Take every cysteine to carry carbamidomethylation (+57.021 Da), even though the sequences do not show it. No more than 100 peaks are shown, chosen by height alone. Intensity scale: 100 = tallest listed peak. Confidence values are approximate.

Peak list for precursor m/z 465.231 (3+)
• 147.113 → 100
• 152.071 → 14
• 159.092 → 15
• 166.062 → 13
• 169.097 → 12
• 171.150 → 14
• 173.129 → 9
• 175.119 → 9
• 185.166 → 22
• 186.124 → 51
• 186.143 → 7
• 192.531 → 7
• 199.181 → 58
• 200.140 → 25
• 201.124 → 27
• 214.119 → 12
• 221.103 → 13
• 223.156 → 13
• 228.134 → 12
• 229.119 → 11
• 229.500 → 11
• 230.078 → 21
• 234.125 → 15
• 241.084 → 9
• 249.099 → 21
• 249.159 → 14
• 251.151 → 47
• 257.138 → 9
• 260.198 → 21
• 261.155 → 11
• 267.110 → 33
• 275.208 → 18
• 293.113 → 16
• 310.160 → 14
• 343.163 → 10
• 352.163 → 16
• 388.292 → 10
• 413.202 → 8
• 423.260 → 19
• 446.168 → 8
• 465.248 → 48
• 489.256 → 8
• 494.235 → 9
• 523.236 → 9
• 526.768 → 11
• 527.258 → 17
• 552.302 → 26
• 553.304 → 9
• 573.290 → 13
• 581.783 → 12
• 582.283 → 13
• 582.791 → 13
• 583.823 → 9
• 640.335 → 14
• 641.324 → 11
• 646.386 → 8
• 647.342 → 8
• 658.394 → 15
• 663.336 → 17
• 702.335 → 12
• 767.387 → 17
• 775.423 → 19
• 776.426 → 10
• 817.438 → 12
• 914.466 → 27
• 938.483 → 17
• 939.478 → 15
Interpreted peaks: y1+ +K (147.113), y2+ +I (260.198), y3+ +Y (423.260), y4+ +E (552.302), y6+ +SQ (767.387), y7+ +F (914.466), b2+ +NV (214.119), b3+ +E (343.163), y5-NH3+ (663.336), y9-H2O++ (581.783), a2+ (186.124), y4+ isotope (553.304), y9-H2O++ isotope (582.283)
Peptide call: NVEHFSQEYIK (prob. 0.99)
Modifications: none
Calculated mass: 1392.6674 Da
Matched intensity: 28%
Residues the ladder does not order: N1-V2, S6-Q7

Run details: Protein cleavage by trypsin. Tandem mass spectra were obtained by HCD.